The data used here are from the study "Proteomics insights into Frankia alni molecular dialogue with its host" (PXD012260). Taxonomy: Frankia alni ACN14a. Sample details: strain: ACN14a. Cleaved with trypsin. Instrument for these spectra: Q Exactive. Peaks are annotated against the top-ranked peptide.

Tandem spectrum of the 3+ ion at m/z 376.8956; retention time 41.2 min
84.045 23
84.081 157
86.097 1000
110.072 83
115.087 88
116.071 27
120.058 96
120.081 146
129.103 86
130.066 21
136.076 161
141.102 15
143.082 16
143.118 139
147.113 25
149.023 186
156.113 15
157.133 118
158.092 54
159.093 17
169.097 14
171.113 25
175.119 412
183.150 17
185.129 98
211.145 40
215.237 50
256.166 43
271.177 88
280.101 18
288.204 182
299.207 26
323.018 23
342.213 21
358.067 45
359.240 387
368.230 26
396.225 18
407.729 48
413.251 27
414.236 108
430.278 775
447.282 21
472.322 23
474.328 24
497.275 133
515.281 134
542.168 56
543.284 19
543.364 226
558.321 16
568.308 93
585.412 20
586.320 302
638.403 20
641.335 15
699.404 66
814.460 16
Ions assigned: 175.12: y1; 288.20: y2; 359.24: y3; 430.28: y4; 543.36: y5; 299.21: b3; 414.24: b4; 515.28: b5; 586.32: b6; 699.40: b7; 158.09: y1-NH3; 271.18: y2-NH3; 342.21: y3-NH3; 413.25: y4-NH3; 169.10: b2-NH3; 141.10: b3-H2O^2; 396.23: b4-H2O; 497.28: b5-H2O; 568.31: b6-H2O; 115.09: internal-AA-CO; 143.08: internal-AA; 143.12: internal-GL-CO; 157.13: internal-AL-CO; 171.11: internal-GL; 185.13: internal-AL; 256.17: internal-ALA; 84.08: Imm-K-NH3; 86.10: Imm-L/I
Possible peptides:
1. KGLDTALAALR [high, 99%]
Modified residues: none; Share of listed intensity explained: 78%; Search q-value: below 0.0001; Source protein: Glycosyl transferase (FRAAL1252, Q0RRA7); Residues: 311-321; Organism: Frankia alni